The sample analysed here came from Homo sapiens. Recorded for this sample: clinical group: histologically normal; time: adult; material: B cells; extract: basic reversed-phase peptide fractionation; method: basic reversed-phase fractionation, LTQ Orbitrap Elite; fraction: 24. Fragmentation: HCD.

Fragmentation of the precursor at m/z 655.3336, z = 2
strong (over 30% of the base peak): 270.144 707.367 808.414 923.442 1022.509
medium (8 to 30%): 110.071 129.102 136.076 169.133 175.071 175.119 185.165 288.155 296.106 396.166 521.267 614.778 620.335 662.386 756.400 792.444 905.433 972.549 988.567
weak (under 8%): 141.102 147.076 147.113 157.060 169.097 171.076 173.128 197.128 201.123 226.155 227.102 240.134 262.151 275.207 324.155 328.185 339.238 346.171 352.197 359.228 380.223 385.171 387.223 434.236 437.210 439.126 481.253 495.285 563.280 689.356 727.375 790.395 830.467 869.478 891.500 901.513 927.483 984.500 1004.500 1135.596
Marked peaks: {"y1": 175.119, "y2": 262.151, "y4": 434.236, "y5": 521.267, "y6": 620.335, "y7": 707.367, "y8": 808.414, "y9": 923.442, "y10": 1022.509, "y11": 1135.596, "b2": 175.071, "b3": 288.155, "b4": 387.223, "y3-NH3": 346.171, "y7-H2O": 689.356, "y9-H2O": 905.433, "y10-H2O": 1004.500, "b2-H2O": 157.060, "b3-H2O": 270.144, "a2": 147.076, "a4": 359.228, "internal SL-CO": 173.128, "internal SL": 201.123, "internal LVD": 328.185}
Shortlist:
* SSLVDTSVSATSR - 0.99
PTMs: none | Monoisotopic mass: 1308.6521 Da | Precursor error: +0.4 ppm | Explained intensity: 61% | Bond coverage: 10 of 12 | Organism: Homo sapiens | Observed mass: 1308.653 Da | Residues whose order the peaks leave open: A10-T11